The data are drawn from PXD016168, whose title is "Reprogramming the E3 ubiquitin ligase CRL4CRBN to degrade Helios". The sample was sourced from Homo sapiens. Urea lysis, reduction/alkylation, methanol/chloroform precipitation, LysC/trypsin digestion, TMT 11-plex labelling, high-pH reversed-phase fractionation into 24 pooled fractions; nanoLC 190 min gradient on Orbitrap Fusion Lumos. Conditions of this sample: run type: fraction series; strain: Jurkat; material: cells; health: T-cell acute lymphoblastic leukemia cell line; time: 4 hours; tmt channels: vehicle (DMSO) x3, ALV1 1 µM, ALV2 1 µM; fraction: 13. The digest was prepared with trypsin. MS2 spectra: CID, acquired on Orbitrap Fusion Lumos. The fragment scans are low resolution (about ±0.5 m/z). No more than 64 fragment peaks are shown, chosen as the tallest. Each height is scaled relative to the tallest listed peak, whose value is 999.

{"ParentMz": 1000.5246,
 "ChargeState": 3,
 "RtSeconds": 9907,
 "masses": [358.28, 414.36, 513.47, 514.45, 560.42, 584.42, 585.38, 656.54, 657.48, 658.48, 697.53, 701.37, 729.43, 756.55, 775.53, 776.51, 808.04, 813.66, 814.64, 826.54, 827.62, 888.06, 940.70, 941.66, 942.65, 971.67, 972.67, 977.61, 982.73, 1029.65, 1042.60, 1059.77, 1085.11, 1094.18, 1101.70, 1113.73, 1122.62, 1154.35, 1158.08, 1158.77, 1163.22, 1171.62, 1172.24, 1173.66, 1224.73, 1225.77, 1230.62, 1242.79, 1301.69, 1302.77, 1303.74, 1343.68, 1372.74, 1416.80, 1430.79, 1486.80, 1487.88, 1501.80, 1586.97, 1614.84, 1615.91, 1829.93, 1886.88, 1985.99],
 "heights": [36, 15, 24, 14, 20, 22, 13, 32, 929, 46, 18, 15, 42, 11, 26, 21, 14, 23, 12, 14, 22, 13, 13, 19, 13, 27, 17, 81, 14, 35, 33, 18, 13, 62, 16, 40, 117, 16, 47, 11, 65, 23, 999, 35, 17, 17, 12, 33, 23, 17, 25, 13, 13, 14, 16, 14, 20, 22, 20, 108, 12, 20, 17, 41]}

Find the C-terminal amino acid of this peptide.
Lysine, symbol K.

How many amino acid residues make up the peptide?
26 residues.

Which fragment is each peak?
1172.24 is b(22)++, 657.48 is y(4)+, 1122.62 is b(21)++, 1614.84 is b(15)+, 1163.22 is b(22)-H2O++, 1094.18 is b(20)++, 658.48 is y(4)+ 13C, 1113.73 is b(10)+, 358.28 is b(1)+, 1029.65 is b(19)++, 1242.79 is b(11)+, 1042.60 is b(9)+, 971.67 is b(8)+, 1303.74 is b(25)-H2O++, 813.66 is y(6)+, 1501.80 is b(14)+, 560.42 is y(3)+, 972.67 is b(8)+ 13C, 1430.79 is b(13)+, 1615.91 is b(15)+ 13C, 814.64 is y(6)+ 13C

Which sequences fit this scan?
[+229.1629]-QPSGDSGLAAETSAISQDLEGVPPSK[+229.1629]
P(correct): 99%

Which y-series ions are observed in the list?
y3, y4 and y6.

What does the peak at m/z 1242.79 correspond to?
What appears at m/z 1242.79 is b(11)+, namely the first 11 residues (QPSGDSGLAAE), charge 1+.

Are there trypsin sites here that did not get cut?
There are none.